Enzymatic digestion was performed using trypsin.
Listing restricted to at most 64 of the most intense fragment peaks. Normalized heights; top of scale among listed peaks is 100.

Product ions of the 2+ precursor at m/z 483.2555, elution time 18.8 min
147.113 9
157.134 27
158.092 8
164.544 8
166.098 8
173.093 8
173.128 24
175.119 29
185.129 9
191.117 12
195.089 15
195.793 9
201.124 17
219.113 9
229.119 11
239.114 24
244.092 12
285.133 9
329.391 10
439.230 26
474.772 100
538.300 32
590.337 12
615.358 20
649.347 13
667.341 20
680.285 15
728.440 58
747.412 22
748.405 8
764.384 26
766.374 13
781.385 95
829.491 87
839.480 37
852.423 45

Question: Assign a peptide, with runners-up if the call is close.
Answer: {"LANEVTYR": "99%"}

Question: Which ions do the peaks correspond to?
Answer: [(781.385, "y6"), (852.423, "y7"), (538.300, "y4"), (175.119, "y1"), (157.134, "a2"), (439.230, "y3"), (667.341, "y5"), (185.129, "b2"), (158.092, "y1-NH3")]

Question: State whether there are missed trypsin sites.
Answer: No.

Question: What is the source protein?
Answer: DNA helicase (C24_LOCUS7248, A0A5S9WWT1), residues 135 to 142 (not unique: other genes encoding it, 3).

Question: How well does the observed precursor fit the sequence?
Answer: The calculated m/z is 483.2562, so the error is -1.4 ppm.

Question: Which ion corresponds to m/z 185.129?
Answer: It is b2 at m/z 185.129: the first 2 residues (LA), charge 1+.